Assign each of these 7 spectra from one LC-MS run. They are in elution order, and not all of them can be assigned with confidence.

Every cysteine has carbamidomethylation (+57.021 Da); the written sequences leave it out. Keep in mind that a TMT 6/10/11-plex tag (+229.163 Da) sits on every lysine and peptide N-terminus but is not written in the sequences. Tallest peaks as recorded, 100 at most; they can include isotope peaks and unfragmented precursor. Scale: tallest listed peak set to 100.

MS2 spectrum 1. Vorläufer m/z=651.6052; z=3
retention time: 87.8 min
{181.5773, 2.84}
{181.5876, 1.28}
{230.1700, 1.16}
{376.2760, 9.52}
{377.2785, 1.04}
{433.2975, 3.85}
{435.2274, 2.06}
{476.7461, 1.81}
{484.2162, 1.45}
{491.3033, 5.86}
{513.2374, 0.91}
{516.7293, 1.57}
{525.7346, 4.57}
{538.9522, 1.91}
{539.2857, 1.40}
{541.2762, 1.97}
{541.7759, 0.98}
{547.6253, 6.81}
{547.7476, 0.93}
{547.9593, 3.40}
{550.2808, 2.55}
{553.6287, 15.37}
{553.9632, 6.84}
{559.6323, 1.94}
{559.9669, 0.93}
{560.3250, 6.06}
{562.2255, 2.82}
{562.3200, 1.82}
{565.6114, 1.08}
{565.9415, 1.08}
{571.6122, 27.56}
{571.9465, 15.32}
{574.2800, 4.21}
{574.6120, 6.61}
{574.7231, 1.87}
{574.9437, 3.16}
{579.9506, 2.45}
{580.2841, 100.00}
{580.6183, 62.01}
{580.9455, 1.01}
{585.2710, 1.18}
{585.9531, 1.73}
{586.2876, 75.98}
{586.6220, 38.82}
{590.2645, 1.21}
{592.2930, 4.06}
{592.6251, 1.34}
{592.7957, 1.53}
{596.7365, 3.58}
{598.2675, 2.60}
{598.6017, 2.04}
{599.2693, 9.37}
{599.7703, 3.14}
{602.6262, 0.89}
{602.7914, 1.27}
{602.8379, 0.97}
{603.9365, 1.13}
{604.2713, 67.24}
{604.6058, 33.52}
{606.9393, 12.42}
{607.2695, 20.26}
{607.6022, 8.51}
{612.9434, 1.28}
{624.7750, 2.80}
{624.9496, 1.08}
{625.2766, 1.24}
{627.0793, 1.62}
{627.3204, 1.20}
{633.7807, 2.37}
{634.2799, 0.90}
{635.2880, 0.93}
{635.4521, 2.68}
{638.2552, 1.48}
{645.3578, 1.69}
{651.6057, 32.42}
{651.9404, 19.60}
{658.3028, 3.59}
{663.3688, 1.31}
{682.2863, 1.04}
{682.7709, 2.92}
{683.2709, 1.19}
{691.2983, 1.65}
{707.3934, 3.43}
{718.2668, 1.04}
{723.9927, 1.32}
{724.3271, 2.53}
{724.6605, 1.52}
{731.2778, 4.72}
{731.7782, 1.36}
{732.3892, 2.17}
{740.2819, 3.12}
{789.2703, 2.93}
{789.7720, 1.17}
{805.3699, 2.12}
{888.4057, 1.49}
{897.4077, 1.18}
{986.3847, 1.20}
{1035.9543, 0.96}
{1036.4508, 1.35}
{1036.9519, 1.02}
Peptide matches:
1. AFNTS[Phospho]HT[Phospho]FS[Phospho]DK (98%)
Precursor mass error: +0.6 ppm; Share of listed intensity explained: 19%; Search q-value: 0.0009; Source protein: RAVE complex protein Rav1 C-terminal domain-containing protein (PF3D7_0804500, A0A143ZZV5)
Identified fragments: 376.2760 = y1; 491.3033 = y2; 658.3028 = y3; 805.3699 = y4; 986.3847 = y5; 562.2255 = y6^2; 562.3200 = b3; 663.3688 = b4; 484.2162 = b6^2; 574.7231 = b7^2; 789.2703 = b10^2; 560.3250 = y3-H3PO4; 707.3934 = y4-H3PO4; 888.4057 = y5-H3PO4; 513.2374 = y6-H3PO4^2; 596.7365 = y7-H3PO4^2; 645.3578 = b4-H2O; 732.3892 = b5-H3PO4; 435.2274 = b6-H3PO4^2; 525.7346 = b7-H3PO4^2; 599.2693 = b8-H3PO4^2; 682.7709 = b9-H3PO4^2; 740.2819 = b10-H3PO4^2; 651.6057 = parent^3; 230.1700 = tag ion; 377.2785 = y1 isotope; 599.7703 = b8-H3PO4^2 isotope; 651.9404 = parent^3 isotope; 683.2709 = b9-H3PO4^2 isotope; 789.7720 = b10^2 isotope

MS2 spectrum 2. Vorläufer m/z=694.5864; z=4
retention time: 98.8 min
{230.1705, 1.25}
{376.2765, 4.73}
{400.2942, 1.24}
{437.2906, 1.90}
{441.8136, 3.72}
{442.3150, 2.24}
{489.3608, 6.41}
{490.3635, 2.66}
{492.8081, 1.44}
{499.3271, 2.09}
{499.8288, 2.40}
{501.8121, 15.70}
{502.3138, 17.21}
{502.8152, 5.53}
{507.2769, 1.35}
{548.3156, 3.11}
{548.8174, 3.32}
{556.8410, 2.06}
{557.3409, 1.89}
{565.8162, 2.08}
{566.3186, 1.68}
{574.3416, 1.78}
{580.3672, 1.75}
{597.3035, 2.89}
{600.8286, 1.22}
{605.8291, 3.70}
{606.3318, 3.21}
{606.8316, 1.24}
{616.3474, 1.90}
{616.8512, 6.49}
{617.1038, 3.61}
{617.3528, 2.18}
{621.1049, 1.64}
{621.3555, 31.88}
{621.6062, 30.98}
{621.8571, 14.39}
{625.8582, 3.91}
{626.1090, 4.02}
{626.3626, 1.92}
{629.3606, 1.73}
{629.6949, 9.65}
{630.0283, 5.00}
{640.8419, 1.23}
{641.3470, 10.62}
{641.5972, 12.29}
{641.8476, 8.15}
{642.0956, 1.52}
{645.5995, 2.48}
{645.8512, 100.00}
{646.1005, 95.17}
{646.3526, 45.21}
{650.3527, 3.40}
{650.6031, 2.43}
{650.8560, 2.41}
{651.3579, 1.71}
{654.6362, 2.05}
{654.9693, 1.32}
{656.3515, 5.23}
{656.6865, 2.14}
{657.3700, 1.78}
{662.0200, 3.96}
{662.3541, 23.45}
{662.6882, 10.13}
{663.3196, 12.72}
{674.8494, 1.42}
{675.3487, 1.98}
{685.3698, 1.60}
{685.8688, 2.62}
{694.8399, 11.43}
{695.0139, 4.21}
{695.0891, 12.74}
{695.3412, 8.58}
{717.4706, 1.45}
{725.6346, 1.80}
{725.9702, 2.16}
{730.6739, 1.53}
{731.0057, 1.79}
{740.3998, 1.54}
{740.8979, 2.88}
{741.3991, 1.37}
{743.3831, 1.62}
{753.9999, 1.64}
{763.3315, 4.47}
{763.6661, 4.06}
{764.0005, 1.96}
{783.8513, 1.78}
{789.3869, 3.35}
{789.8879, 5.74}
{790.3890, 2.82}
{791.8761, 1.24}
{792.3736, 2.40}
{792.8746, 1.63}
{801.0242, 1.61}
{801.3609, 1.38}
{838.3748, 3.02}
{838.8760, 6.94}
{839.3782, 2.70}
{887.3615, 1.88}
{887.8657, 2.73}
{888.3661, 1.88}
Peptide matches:
1. KVIT[Phospho]DDS[Phospho]S[Phospho]NDERDILK (90%)
Precursor mass error: +0.5 ppm; Share of listed intensity explained: 15%; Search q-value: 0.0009; Source protein: DUF4211 domain-containing protein (PF3D7_1357400, A0A5K1K8N6)
Identified fragments: 376.2765 = y1; 489.3608 = y2; 717.4706 = y4; 437.2906 = y5^2; 501.8121 = y6^2; 616.3474 = y8^2; 400.2942 = b3^2; 548.3156 = b5^2; 605.8291 = b6^2; 887.3615 = b10^2; 492.8081 = y6-H2O^2; 791.8761 = y11-H3PO4^2; 441.8136 = b4-H3PO4^2; 499.3271 = b5-H3PO4^2; 556.8410 = b6-H3PO4^2; 838.3748 = b10-H3PO4^2; 230.1705 = tag ion; 442.3150 = b4-H3PO4^2 isotope; 490.3635 = y2 isotope; 499.8288 = b5-H3PO4^2 isotope; 502.3138 = y6^2 isotope; 502.8152 = y6^2 2nd isotope; 548.8174 = b5^2 isotope; 557.3409 = b6-H3PO4^2 isotope; 606.3318 = b6^2 isotope; 606.8316 = b6^2 2nd isotope; 887.8657 = b10^2 isotope; 888.3661 = b10^2 2nd isotope

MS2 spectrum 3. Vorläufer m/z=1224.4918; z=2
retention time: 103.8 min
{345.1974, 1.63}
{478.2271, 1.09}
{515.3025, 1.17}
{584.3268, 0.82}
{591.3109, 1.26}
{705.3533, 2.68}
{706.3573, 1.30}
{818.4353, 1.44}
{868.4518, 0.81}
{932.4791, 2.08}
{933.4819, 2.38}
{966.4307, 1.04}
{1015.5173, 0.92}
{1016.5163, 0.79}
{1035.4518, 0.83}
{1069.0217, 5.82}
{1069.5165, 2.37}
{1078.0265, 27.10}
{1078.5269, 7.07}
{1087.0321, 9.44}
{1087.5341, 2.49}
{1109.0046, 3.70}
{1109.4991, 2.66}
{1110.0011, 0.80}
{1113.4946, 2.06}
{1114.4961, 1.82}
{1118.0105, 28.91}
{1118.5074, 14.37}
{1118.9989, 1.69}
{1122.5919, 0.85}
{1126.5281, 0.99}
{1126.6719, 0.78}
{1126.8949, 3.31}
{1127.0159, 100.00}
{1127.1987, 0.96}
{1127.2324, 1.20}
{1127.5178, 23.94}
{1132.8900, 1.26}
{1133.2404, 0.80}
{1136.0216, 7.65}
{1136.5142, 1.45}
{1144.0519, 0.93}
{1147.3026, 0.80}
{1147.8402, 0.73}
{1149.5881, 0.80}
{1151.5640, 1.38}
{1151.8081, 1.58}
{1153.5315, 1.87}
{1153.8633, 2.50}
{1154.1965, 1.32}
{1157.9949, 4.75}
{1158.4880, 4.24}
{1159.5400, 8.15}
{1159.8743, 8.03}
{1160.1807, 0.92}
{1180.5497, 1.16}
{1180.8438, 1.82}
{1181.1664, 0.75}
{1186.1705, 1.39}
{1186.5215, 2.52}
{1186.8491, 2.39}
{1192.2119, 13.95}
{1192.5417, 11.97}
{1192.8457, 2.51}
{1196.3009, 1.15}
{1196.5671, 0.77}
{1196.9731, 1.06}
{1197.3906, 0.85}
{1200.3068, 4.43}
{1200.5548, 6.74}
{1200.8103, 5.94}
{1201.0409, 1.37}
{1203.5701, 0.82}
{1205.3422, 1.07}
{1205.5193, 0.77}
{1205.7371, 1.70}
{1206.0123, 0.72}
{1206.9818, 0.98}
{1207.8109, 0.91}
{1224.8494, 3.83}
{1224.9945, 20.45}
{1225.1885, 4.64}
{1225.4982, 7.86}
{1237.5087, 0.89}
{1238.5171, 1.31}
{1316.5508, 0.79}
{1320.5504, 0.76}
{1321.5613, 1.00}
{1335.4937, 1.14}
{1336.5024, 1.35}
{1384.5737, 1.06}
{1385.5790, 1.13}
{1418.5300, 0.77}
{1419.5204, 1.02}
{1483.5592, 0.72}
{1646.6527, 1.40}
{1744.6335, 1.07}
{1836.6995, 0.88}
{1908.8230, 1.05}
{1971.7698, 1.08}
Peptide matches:
1. DGLS[Phospho]FHS[Phospho]SDT[Phospho]NINIESSR (45%)
2. DGLS[Phospho]FHSS[Phospho]DT[Phospho]NINIESSR (40%)
3. something else (15%)
These differ only in where the modification sits.
Source protein: Sphingomyelin phosphodiesterase (PF3D7_1238600, Q8I537)
Identified fragments (best match): 478.2271 = y4; 591.3109 = y5; 705.3533 = y6; 818.4353 = y7; 932.4791 = y8; 1113.4946 = y9; 345.1974 = b1; 515.3025 = b3; 966.4307 = b6; 1335.4937 = b9; 1015.5173 = y9-H3PO4; 1384.5737 = y12-H3PO4; 584.3268 = b4-H3PO4; 868.4518 = b6-H3PO4; 1035.4518 = b7-H3PO4; 1237.5087 = b9-H3PO4; 1418.5300 = b10-H3PO4; 706.3573 = y6 isotope; 933.4819 = y8 isotope; 1016.5163 = y9-H3PO4 isotope; 1114.4961 = y9 isotope; 1238.5171 = b9-H3PO4 isotope; 1336.5024 = b9 isotope; 1385.5790 = y12-H3PO4 isotope

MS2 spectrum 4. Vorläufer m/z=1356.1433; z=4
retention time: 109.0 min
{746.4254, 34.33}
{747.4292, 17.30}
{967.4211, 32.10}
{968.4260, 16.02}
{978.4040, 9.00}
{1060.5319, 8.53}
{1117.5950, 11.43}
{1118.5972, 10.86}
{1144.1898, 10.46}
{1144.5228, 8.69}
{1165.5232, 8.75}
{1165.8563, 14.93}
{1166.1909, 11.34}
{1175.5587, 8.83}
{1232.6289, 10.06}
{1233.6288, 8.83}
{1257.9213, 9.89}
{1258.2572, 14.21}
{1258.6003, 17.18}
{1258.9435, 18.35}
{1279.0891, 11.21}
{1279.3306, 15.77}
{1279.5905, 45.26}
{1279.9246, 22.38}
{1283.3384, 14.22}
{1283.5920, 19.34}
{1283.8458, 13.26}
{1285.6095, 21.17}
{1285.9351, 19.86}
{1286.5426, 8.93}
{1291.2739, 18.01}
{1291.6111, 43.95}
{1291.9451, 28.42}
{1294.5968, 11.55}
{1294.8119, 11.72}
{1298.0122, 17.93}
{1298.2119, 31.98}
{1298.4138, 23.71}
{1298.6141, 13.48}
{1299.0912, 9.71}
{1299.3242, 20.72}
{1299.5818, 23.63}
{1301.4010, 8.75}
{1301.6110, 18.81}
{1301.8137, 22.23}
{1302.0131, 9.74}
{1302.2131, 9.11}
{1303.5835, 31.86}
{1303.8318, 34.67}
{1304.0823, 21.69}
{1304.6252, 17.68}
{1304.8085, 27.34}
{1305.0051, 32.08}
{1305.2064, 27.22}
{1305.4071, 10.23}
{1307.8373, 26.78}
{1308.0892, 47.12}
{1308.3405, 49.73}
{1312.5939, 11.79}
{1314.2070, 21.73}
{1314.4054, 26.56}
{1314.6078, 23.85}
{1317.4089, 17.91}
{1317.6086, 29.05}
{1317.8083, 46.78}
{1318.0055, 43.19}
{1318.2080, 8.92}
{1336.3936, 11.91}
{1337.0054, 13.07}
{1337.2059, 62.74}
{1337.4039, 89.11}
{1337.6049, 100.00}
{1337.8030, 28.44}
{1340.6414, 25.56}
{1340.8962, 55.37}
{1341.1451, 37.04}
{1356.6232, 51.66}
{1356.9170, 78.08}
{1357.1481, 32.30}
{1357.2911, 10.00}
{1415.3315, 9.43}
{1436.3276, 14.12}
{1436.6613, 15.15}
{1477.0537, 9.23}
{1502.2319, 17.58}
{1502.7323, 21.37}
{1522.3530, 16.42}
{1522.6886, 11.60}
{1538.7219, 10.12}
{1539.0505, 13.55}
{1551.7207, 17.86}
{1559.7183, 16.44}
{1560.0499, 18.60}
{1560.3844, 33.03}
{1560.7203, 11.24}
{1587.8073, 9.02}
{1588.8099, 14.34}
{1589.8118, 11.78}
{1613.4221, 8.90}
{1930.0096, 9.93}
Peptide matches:
1. QNDM[Oxidation]EDQEDNEEYKFEEENKEDLLDVQQDEELPSEGK via the M+1 peak (55%)
2. something else (45%)
Identified fragments: 746.4254 = y5; 1117.5950 = y8; 1232.6289 = y9; 1587.8073 = y12; 978.4040 = b6; 1286.5426 = b9-CH4SO; 747.4292 = y5 isotope; 1118.5972 = y8 isotope; 1233.6288 = y9 isotope; 1588.8099 = y12 isotope; 1589.8118 = y12 2nd isotope

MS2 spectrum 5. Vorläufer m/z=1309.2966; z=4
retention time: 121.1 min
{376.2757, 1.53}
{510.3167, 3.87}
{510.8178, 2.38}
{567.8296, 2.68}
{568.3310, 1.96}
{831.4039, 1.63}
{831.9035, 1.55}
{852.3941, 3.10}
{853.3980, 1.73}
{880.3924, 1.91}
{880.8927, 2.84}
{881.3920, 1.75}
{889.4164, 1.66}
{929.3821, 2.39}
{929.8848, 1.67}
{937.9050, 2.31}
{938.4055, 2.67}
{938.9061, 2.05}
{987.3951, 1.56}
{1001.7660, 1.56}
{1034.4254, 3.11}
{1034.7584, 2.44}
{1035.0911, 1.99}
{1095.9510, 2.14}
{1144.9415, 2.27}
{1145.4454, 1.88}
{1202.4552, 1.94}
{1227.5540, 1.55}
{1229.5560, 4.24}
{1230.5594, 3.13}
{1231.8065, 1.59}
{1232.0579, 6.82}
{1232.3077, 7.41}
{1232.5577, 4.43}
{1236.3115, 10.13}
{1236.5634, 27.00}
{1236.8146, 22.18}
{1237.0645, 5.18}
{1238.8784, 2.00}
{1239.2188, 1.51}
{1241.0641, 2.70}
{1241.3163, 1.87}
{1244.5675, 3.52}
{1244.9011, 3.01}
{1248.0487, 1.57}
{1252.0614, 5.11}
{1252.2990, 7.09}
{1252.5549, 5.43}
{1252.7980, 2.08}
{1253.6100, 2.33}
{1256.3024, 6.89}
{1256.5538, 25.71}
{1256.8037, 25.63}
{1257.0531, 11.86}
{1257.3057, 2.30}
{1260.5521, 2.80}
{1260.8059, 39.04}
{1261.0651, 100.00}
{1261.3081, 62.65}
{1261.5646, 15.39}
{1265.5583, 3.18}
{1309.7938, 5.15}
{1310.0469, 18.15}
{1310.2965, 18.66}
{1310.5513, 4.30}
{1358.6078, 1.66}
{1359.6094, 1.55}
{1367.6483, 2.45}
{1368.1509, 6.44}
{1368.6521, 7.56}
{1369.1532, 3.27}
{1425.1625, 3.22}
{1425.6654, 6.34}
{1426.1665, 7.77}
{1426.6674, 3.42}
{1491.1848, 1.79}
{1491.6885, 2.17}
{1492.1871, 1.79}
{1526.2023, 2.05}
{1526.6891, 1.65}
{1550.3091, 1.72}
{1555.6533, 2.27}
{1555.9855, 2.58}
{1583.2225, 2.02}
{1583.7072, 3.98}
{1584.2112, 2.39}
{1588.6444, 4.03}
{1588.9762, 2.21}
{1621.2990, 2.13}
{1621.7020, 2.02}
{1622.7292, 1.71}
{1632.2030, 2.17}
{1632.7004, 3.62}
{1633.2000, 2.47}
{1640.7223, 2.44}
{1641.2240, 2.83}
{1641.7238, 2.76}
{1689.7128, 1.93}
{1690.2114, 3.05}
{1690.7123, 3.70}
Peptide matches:
1. NTEYDVYDEYVNLGDQKNDDMS[Phospho]DDS[Phospho]NS[Phospho]CDDKGNDK (85%)
2. something else (15%)
Precursor mass error: +2.8 ppm; Share of listed intensity explained: 13%; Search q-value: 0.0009; Source protein: Oocyst rupture protein 1, putative (PF3D7_1146600, Q8IHQ2)
Identified fragments: 376.2757 = y1; 510.3167 = y5^2; 567.8296 = y6^2; 929.3821 = y11^2; 852.3941 = b5; 1229.5560 = b8; 1358.6078 = b9; 1367.6483 = b19^2; 1425.1625 = b20^2; 880.3924 = y11-H3PO4^2; 937.9050 = y12-H3PO4^2; 510.8178 = y5^2 isotope; 568.3310 = y6^2 isotope; 853.3980 = b5 isotope; 880.8927 = y11-H3PO4^2 isotope; 881.3920 = y11-H3PO4^2 2nd isotope; 929.8848 = y11^2 isotope; 938.4055 = y12-H3PO4^2 isotope; 938.9061 = y12-H3PO4^2 2nd isotope; 1230.5594 = b8 isotope; 1359.6094 = b9 isotope; 1368.1509 = b19^2 isotope; 1368.6521 = b19^2 2nd isotope; 1369.1532 = b19^2 3rd isotope; 1425.6654 = b20^2 isotope; 1426.1665 = b20^2 2nd isotope; 1426.6674 = b20^2 3rd isotope

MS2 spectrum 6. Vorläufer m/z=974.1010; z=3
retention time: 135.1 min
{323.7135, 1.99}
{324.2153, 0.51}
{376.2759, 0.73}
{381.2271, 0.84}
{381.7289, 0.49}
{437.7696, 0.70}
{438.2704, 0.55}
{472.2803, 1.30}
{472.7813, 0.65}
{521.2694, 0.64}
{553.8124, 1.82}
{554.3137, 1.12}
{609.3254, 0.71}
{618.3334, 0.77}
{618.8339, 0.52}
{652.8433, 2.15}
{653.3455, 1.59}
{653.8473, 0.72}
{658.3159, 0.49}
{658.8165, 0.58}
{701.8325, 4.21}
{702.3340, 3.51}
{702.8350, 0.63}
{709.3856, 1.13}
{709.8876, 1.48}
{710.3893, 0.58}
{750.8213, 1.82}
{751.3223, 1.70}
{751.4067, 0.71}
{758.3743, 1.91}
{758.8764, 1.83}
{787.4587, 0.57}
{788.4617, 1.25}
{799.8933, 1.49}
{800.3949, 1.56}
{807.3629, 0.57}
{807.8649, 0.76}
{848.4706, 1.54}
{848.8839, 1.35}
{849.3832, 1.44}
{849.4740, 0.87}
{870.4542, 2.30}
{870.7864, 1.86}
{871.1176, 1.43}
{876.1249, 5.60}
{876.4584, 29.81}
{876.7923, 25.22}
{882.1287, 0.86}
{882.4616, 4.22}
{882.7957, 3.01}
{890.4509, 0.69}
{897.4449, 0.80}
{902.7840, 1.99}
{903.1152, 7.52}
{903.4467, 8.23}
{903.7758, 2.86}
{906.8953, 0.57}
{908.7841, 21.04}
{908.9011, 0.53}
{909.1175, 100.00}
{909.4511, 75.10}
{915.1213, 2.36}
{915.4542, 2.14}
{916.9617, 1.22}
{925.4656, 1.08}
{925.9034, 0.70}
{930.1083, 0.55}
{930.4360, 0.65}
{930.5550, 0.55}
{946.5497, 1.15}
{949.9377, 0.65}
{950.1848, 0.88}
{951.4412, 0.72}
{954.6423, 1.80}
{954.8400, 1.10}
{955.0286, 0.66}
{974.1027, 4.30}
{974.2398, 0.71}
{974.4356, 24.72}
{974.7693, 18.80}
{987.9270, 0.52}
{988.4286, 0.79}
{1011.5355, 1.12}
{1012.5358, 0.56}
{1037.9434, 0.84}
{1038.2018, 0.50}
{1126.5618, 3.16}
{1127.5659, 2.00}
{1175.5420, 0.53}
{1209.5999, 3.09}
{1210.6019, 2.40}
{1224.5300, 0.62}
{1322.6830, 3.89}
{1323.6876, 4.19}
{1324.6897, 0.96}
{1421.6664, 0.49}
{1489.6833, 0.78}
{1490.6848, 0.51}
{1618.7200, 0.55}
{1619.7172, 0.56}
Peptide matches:
1. DIYNIYDT[Phospho]LS[Phospho]EYS[Phospho]IDNRK (90%)
Precursor mass error: +0.8 ppm; Share of listed intensity explained: 15%; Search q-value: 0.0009; Source protein: Uncharacterized protein (PF3D7_1122500, Q8IIE1)
Identified fragments: 376.2759 = y1; 323.7135 = y3^2; 381.2271 = y4^2; 437.7696 = y5^2; 521.2694 = y6^2; 750.8213 = y9^2; 807.3629 = y10^2; 848.4706 = b5; 1011.5355 = b6; 1126.5618 = b7; 472.2803 = y6-H3PO4^2; 553.8124 = y7-H3PO4^2; 618.3334 = y8-H3PO4^2; 658.3159 = y8-H2O^2; 701.8325 = y9-H3PO4^2; 758.3743 = y10-H3PO4^2; 848.8839 = y11-H3PO4^2; 987.9270 = y13-H3PO4^2; 1209.5999 = b8-H3PO4; 1322.6830 = b9-H3PO4; 1489.6833 = b10-H3PO4; 1618.7200 = b11-H3PO4; 974.1027 = parent^3; 324.2153 = y3^2 isotope; 381.7289 = y4^2 isotope; 438.2704 = y5^2 isotope; 472.7813 = y6-H3PO4^2 isotope; 554.3137 = y7-H3PO4^2 isotope; 618.8339 = y8-H3PO4^2 isotope; 658.8165 = y8-H2O^2 isotope; 702.3340 = y9-H3PO4^2 isotope; 702.8350 = y9-H3PO4^2 2nd isotope; 751.3223 = y9^2 isotope; 758.8764 = y10-H3PO4^2 isotope; 807.8649 = y10^2 isotope; 849.3832 = y11-H3PO4^2 isotope; 849.4740 = b5 isotope; 988.4286 = y13-H3PO4^2 isotope; 1012.5358 = b6 isotope; 1127.5659 = b7 isotope; 1210.6019 = b8-H3PO4 isotope; 1323.6876 = b9-H3PO4 isotope; 1324.6897 = b9-H3PO4 2nd isotope; 1490.6848 = b10-H3PO4 isotope; 1619.7172 = b11-H3PO4 isotope

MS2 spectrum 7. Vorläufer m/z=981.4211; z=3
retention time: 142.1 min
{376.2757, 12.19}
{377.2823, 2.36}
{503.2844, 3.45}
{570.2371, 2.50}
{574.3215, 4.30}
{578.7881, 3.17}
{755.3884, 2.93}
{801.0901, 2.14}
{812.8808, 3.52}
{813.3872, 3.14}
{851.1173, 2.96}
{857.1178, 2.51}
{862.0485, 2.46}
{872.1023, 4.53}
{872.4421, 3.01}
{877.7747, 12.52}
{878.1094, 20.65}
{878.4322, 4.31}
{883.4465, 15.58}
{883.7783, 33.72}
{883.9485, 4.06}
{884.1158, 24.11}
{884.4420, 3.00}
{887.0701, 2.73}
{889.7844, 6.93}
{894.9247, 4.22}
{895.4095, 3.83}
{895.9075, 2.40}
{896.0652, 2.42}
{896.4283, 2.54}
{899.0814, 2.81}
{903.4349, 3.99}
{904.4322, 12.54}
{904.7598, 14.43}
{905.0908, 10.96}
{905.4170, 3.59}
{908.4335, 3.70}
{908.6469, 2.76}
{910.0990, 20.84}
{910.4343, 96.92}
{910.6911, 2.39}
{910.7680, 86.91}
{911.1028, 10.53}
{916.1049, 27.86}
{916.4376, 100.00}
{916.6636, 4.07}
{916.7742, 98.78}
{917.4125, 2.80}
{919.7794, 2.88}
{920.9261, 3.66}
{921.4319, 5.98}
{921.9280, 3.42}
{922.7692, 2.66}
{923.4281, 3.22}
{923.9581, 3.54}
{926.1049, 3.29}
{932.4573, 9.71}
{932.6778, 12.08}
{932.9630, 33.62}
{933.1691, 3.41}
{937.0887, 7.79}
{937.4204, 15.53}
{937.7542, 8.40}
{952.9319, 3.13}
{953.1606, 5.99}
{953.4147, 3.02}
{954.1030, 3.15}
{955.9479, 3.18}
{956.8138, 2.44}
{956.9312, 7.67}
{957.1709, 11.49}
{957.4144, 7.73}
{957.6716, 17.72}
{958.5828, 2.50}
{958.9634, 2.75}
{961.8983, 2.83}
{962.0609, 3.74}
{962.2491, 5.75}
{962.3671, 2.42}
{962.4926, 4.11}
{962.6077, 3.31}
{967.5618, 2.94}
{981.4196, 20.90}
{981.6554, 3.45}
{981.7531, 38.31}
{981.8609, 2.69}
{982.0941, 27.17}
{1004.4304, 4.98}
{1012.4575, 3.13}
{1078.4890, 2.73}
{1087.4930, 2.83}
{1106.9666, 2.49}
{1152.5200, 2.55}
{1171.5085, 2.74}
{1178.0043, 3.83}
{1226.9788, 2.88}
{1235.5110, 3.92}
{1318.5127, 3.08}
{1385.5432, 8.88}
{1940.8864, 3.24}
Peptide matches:
1. GFS[Phospho]ASS[Phospho]LNNKS[Phospho]FSMT[Phospho]NDK (35%)
2. GFS[Phospho]AS[Phospho]SLNNKS[Phospho]FSMT[Phospho]NDK (35%)
3. GFS[Phospho]ASS[Phospho]LNNKS[Phospho]FS[Phospho]MTNDK (5%)
4. GFS[Phospho]AS[Phospho]SLNNKS[Phospho]FS[Phospho]MTNDK (5%)
5. something else (20%)
These differ only in where the modification sits.
Identified fragments (best match): 376.2757 = y1; 917.4125 = y5; 1004.4304 = y6; 1318.5127 = y8; 895.4095 = y10^2; 1171.5085 = y15^2; 812.8808 = b10^2; 903.4349 = y11-H3PO4^2; 503.2844 = b3-H3PO4; 574.3215 = b4-H3PO4; 920.9261 = b12-H3PO4^2; 981.4196 = parent^3; 377.2823 = y1 isotope; 813.3872 = b10^2 isotope; 895.9075 = y10^2 isotope; 921.4319 = b12-H3PO4^2 isotope; 921.9280 = b12-H3PO4^2 2nd isotope; 981.7531 = parent^3 isotope; 982.0941 = parent^3 2nd isotope

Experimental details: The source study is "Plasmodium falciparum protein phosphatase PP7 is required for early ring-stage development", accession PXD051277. Sample from Plasmodium falciparum 3D7. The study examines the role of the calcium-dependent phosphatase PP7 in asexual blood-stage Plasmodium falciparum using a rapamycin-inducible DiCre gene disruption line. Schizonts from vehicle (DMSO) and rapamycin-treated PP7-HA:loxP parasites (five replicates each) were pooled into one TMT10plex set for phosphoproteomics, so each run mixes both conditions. The proteins underwent trypsin digestion. Setup: Orbitrap Eclipse, CID.